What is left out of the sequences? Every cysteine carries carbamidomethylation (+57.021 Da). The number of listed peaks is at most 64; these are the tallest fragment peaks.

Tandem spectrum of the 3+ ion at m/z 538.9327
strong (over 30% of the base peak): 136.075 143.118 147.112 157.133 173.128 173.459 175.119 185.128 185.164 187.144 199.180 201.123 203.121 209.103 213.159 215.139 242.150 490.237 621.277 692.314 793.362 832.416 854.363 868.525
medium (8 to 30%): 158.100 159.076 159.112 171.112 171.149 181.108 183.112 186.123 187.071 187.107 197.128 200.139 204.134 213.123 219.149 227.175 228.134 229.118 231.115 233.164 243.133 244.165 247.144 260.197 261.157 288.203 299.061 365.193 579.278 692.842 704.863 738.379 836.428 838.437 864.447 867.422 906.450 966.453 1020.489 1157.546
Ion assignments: 175.119 (y1), 203.121 (a2), 231.115 (b2), 365.193 (int(VQH)), 490.237 (y4), 579.278 (y10^2+), 621.277 (y5), 692.314 (y6), 692.842 (y12^2+), 793.362 (y7), 906.450 (y8), 1020.489 (y9), 1157.546 (y10)
Sequence: MVVQHNLTAMNSNR (0.99)
Modifications: none | Mass error: -0.2 ppm

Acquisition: enzyme=trypsin. The fragmentation method was HCD, and the measurements were made on Orbitrap Fusion.